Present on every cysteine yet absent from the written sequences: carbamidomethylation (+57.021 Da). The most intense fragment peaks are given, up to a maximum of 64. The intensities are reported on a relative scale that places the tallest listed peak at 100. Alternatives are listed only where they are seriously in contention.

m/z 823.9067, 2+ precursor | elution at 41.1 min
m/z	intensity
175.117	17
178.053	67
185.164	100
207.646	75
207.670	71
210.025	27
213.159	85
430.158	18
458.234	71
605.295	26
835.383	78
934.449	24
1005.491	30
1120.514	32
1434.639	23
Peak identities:
- y1+, 175.117
- a2+, 185.164
- b2+, 213.159
- y4+, 458.234
- y5+, 605.295
- y7+, 835.383
- y8+, 934.449
- y9+, 1005.491
- y10+, 1120.514
- y14+, 1434.639
Ranking:
  LVADGADAVTEFPADR (confidence 0.99)
Elemental formula: C71H111N19O26
Calculated mass: 1645.7948 Da
Error: +2.5 ppm
Share of listed intensity explained: 65%
Bonds covered: 8 of 15
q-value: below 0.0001
Source protein: 6-deoxyerythronolide-B synthase (RAM_03155, A0A9R0NR57)

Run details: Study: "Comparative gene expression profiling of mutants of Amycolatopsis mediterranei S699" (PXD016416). Material from Amycolatopsis mediterranei S699 was analysed. The sample: material: cells. Proteins were subjected to digestion with trypsin. These spectra were measured on Q Exactive.